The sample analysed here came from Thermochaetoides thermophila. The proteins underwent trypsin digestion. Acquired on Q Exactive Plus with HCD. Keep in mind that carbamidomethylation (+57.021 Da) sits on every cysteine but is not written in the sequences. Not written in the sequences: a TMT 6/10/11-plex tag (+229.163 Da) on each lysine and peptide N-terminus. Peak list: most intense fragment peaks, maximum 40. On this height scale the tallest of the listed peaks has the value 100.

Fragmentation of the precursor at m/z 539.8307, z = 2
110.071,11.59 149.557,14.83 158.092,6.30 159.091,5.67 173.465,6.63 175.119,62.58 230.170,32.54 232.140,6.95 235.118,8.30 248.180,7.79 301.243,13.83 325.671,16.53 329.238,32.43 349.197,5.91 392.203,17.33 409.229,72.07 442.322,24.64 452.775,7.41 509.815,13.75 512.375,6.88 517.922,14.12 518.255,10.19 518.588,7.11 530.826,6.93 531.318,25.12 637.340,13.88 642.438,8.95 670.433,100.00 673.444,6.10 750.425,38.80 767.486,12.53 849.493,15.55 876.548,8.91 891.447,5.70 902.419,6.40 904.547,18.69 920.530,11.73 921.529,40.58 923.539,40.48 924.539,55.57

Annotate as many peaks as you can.
immonium H at 110.07 | y1-NH3 at 158.09 | y1 at 175.12 | whole tag at 230.17 | PH internal at 235.12 | a1 at 301.24 | b1 at 329.24 | y3-NH3 at 392.20 | y3 at 409.23 | b2 at 442.32 | b6²⁺ at 452.78 | p-H2O²⁺ at 530.83 | p-NH3²⁺ at 531.32 | y5 at 637.34 | a4 at 642.44 | b4 at 670.43 | y6 at 750.43 | b5 at 767.49 | a6 at 876.55 | b6 at 904.55

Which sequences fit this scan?
VIVEPHR
P(correct): 95%

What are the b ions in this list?
b1, b2, b4, b5 and b6.